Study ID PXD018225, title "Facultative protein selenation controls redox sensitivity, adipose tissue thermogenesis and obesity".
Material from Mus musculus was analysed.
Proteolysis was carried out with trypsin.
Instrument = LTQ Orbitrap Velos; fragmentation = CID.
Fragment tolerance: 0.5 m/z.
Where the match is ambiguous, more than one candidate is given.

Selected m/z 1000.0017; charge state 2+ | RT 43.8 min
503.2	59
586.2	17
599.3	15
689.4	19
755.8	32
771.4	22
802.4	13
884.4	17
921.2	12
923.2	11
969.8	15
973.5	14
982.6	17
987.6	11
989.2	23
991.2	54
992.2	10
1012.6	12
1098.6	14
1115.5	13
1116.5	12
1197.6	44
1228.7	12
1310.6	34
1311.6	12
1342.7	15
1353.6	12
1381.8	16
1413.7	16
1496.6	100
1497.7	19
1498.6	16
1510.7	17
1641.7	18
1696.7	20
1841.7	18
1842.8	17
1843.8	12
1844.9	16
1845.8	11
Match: [TMT6plex]-QC[Nethylmaleimide]ANLQNAIADAEQR
Assignment confidence: almost certain
Runners-up: none close
Modifications: a TMT 6/10/11-plex tag on the N-terminus and N-ethylmaleimide on C2; Theoretical neutral mass: 1997.9792 Da; Share of listed intensity explained: 68%; Bonds covered: 11 of 14; From protein: Keratin, type II cytoskeletal 5 (KRT5, P13647); Residues: 406-420; Taxon: Homo sapiens
Peak annotations: y4 (503.2); b2 (586.2); y6 (689.4); b4 (771.4); y7 (802.4); b5 (884.4); y9 (987.6); precursor-H2O 2+ (991.2); b6 (1012.6); y10-NH3 or a7 (1098.6); y10 (1115.5); y10 13C (1116.5); b8 (1197.6); y11 (1228.7); b9 (1310.6); b9 13C (1311.6); y12 (1342.7); b10 (1381.8); y13 (1413.7); b11 (1496.6); b11 13C (1497.7); y14 (1641.7); b13 (1696.7)